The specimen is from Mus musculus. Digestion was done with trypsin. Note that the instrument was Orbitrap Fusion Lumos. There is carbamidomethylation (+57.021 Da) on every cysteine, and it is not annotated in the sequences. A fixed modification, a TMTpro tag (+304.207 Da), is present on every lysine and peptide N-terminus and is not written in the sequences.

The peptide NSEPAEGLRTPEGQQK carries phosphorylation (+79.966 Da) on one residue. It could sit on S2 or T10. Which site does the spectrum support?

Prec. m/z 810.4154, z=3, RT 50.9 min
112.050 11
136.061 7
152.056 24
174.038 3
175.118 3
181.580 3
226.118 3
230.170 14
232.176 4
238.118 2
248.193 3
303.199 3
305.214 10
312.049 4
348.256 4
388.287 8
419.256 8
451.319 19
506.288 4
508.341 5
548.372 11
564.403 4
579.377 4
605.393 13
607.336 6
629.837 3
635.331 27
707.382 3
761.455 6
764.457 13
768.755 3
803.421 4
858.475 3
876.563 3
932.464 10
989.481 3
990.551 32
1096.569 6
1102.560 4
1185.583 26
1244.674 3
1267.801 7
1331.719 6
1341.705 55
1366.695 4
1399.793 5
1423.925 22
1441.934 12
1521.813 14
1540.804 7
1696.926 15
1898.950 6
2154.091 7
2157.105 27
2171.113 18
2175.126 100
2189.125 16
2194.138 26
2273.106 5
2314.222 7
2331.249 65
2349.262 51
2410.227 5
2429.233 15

Ion evidence (b2 at 506.288, b3 at 635.331 and b6 at 932.464) fits T10, not S2. T10 is the modified position, so the peptide reads NSEPAEGLRT[Phospho]PEGQQK.

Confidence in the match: very strong
Peak annotations: tag ion (305.214), b1 (419.256), y1 (451.319), b2 (506.288), y2 (579.377), a3 (607.336), b9^2+ (629.837), b3 (635.331), y4 (764.457), b5 (803.421), b6 (932.464), b7 (989.481), y6 (990.551), b8 (1102.560), b10-H3PO4 (1341.705), y10-H3PO4 (1399.793), y13-H3PO4 (1696.926), parent (2429.233)